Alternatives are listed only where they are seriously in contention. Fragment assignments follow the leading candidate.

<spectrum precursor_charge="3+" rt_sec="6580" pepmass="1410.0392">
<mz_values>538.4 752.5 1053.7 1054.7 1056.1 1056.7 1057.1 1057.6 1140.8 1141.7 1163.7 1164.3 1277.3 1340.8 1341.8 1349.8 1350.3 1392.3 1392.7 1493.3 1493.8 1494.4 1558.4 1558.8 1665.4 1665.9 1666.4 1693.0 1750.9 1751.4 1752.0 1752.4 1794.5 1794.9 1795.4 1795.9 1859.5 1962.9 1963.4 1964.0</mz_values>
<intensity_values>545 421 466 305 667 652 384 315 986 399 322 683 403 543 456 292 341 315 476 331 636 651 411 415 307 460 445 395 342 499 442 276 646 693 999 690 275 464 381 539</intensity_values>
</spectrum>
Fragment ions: {"y2 +SK[iTRAQ8plex]": 538.4, "y4 +TL": 752.5, "y7 +STL": 1053.7, "y8 +S": 1140.8, "y10 +SL": 1340.8, "y16^2": 1163.7, "y19^2 +EQD": 1349.8, "y22^2 +SVT": 1493.3, "y25^2 +SQE": 1665.4, "y27^2 +GN": 1750.9, "y28^2 +S": 1794.5, "y30^3 +LQ": 1277.3, "y7+i": 1054.7, "y8+i": 1141.7, "y10+i": 1341.8}
Candidate: VDNALQSGNSQESVTEQDSK[iTRAQ8plex]DSTYSLSSTLTLSK[iTRAQ8plex]
Conf.: 0.90
Mods: an iTRAQ 8-plex tag on K20 and an iTRAQ 8-plex tag on K34
Formula: C162[13C]14H291N47[15N]2O70
Calculated monoisotopic mass: 4227.1128 Da
Matched intensity: 35%
Precursor neutral mass: 4227.096 Da
Residues the ladder does not order: V1-A4, L5-Q6, G8-N9, S10-E12, S13-T15, E16-D18, S19-Y24, S25-L26, S28-L30, T31-L32, S33-K34

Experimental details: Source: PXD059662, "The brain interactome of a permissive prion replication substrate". Sample species: Mus musculus. Conditions of this sample: material: brain; treatment: in vivo formaldehyde crosslinking (transcardiac perfusion); extract: anti-PrP immunoprecipitation eluate (HuM-D18 Fab), tryptic peptides. Digestion of the proteins employed trypsin. Instrument used: Orbitrap Fusion. Fragmentation used: CID. MS2 resolution: low (0.5 m/z tolerance).